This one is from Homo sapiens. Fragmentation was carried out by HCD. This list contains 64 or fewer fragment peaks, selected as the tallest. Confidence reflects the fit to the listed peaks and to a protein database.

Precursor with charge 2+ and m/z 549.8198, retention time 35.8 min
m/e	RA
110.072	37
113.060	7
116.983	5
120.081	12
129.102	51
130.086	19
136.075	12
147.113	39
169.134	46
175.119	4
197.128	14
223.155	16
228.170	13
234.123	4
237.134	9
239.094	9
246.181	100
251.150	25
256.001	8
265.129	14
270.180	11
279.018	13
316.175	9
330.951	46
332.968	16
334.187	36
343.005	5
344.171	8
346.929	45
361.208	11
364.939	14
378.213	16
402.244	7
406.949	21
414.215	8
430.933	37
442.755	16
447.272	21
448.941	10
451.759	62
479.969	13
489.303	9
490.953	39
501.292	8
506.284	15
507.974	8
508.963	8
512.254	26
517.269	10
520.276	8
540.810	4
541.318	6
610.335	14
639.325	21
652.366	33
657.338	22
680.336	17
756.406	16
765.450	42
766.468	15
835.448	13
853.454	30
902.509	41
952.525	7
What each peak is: 147.113 -> y1, 246.181 -> y2, 361.208 -> y3, 489.303 -> y4, 652.366 -> y5, 765.450 -> y6, 902.509 -> y7, 451.759 -> y7^2+, 501.292 -> y8^2+, 197.128 -> b2, 334.187 -> b3, 447.272 -> b4, 610.335 -> b5, 853.454 -> b7, 952.525 -> b8, 129.102 -> y1-H2O, 130.086 -> y1-NH3, 228.170 -> y2-H2O, 442.755 -> y7-H2O^2+, 316.175 -> b3-H2O, 835.448 -> b7-H2O, 169.134 -> a2, 540.810 -> prec-H2O^2+, 223.155 -> int HL-CO, 237.134 -> int VH, 251.150 -> int HL, 414.215 -> int HLY, 520.276 -> int LYKD, 110.072 -> immonium H, 136.075 -> immonium Y
Best candidate: PVHLYKDVK - 0.99
Modified residues: none
Molecular formula: C52H83N13O13
Matched intensity: 59%
Cleavages seen: 8 of 8
Order not shown by the fragments: none